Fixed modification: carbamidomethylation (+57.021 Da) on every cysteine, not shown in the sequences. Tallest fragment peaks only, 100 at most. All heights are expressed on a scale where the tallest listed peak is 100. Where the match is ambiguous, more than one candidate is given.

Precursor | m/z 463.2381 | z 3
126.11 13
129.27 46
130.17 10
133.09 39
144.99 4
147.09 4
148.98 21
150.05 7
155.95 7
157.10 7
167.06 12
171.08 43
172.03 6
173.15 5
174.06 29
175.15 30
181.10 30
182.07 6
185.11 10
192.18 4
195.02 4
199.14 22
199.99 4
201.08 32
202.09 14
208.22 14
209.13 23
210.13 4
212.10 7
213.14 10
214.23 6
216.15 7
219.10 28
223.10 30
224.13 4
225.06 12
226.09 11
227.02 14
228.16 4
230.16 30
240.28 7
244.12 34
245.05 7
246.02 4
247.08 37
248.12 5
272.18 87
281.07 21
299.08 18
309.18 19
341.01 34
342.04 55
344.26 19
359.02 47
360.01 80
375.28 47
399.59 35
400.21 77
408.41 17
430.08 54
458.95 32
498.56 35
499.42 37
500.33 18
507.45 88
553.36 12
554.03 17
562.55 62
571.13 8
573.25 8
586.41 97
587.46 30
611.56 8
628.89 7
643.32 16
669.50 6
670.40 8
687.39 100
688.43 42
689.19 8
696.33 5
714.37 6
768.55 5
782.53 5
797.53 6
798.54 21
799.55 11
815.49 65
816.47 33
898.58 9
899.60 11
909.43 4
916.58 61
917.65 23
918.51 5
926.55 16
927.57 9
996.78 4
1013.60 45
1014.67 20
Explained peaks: 175.15 [y1 +R] | 272.18 [y2 +P] | 400.21 [y3 +K] | 499.42 [y4 +V] | 586.41 [y5 +S] | 687.39 [y6 +T] | 344.26 [y6^2] | 815.49 [y7 +Q] | 408.41 [y7^2] | 916.58 [y8 +T] | 458.95 [y8^2] | 1013.60 [y9 +P] | 507.45 [y9^2] | 628.89 [y11^2 +DQ] | 247.08 [b2 +MD] | 573.25 [b5 +QPT] | 670.40 [y6-NH3] | 797.53 [y7-H2O] | 219.10 [a2] | 587.46 [y5+i] | 688.43 [y6+i] | 816.47 [y7+i] | 917.65 [y8+i] | 1014.67 [y9+i]
ID: MDQPTQTSVKPR, probability 99%
Calculated monoisotopic mass: 1386.6925 Da
Precursor error: -0.1 ppm
Explained intensity: 43%
Bonds covered: 11 of 11
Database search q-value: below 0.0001
Observed mass: 1386.692 Da
Residues the ladder does not order: none

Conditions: Sample organism: Mycolicibacterium smegmatis. Sample conditions: material: whole cells; medium: Middlebrook 7H9; time: mid-exponential phase (OD600 0.8); genotype: wild type. Proteolytic enzyme: trypsin. The instrument in this experiment was Orbitrap Fusion. Expect fragment mass errors of up to 0.5 m/z.